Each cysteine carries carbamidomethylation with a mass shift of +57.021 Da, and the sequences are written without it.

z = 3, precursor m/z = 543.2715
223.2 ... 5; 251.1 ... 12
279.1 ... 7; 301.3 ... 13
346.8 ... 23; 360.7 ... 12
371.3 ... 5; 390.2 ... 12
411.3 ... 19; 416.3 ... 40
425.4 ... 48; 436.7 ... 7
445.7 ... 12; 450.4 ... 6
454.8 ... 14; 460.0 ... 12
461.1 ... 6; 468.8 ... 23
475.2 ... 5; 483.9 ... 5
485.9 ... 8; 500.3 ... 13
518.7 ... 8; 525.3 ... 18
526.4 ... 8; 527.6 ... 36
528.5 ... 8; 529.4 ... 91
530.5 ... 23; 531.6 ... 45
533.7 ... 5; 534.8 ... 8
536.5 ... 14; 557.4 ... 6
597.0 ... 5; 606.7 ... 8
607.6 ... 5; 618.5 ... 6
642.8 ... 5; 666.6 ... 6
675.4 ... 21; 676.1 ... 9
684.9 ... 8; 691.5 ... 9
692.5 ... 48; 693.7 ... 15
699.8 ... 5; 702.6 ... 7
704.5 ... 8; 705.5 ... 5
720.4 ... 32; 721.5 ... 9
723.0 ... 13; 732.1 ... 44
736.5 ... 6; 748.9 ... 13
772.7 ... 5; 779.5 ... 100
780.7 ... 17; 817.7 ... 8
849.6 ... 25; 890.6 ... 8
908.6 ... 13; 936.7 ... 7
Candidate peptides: {"LKEEGYESYLHLF": "very strong"}
Modifications: none; Mass error: -0.2 ppm; Peptide ends: one end was not made by the enzyme; Residues the ladder does not order: L1-E3
Assignments: 779.5 -> y6; 529.4 -> y4; 425.4 -> b7²⁺; 692.5 -> y5; 732.1 -> b12²⁺; 416.3 -> y3; 527.6 -> y8-H2O²⁺; 720.4 -> b6; 849.6 -> b7; 468.8 -> b8²⁺; 346.8 -> y5²⁺; 530.5 -> y4 13C; 675.4 -> b11²⁺; 780.7 -> y6 13C; 454.8 -> y7²⁺; 536.5 -> y8²⁺; 748.9 -> y12-H2O²⁺; 500.3 -> b4; 723.0 -> b12-H2O²⁺; 908.6 -> y7; 390.2 -> y6²⁺; 360.7 -> b6²⁺; 460.0 -> b8-H2O²⁺; 721.5 -> b6 13C; 684.9 -> y11-H2O²⁺; 557.4 -> b5; 371.3 -> b3

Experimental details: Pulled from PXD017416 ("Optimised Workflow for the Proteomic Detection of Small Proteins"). The sample was sourced from Bacillus subtilis subsp. subtilis str. 168. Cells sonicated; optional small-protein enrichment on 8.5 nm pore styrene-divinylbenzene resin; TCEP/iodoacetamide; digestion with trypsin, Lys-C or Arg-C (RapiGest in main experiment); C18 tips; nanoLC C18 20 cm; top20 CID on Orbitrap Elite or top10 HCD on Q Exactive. Recorded for this sample: strain: 168 trp+; material: cells; extract: trypsin digest; method: LTQ Orbitrap Elite, CID. The proteins had been digested by trypsin. Peptide fragmentation: CID. Fragment masses are of low resolution, good to about 0.5 m/z.